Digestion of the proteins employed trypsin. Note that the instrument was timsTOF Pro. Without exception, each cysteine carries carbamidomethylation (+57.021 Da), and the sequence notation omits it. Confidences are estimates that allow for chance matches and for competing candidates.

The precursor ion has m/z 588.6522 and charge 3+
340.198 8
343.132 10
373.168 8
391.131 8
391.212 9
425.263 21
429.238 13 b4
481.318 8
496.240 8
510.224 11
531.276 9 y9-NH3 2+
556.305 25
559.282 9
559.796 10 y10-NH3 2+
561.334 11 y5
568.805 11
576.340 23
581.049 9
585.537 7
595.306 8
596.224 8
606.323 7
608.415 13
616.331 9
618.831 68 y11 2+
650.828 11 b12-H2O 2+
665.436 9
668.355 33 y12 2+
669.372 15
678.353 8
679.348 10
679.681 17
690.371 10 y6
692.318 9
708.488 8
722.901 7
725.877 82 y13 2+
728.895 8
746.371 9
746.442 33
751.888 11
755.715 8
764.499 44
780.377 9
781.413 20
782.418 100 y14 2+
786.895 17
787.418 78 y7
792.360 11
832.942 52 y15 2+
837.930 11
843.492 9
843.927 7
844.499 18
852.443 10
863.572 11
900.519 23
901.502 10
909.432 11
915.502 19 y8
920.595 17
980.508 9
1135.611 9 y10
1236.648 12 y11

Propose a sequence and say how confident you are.
VTLDVTGYKPEDLSVK
P(correct): 0.99

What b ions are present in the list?
b4.